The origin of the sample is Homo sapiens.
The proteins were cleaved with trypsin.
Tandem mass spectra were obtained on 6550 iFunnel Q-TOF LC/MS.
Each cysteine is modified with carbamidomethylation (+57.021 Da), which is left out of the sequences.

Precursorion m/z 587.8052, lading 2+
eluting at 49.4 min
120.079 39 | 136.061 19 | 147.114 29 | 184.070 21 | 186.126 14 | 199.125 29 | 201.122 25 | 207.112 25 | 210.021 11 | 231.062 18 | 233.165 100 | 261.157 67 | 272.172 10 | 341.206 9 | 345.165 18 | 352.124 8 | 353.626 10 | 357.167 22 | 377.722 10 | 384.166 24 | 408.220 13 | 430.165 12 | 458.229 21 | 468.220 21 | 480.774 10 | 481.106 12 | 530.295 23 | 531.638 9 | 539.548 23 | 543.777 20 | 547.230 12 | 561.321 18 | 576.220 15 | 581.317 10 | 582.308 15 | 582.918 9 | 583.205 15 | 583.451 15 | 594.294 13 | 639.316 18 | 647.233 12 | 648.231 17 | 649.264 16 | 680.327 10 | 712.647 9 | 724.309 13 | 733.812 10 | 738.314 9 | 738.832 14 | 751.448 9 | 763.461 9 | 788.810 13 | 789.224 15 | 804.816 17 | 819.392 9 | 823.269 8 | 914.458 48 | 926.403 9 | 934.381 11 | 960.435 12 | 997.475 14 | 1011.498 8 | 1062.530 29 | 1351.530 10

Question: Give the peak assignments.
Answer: a2 (233.17), b2 (261.16), y6 (914.46), imm F (120.08), y1 (147.11), b3 (408.22), y4 (581.32)

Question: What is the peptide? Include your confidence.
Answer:
1. LFFWWFTK (90%)

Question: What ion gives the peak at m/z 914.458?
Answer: The signal at m/z 914.458 corresponds to y6, namely the last 6 residues (FWWFTK), charge 1+.

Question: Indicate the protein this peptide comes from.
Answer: ATP-binding cassette sub-family C member 3 (ABCC3, O15438), residues 218 to 225.

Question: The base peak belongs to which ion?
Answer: What appears at m/z 233.165 is a2, namely the first 2 residues (LF), charge 1+, minus CO.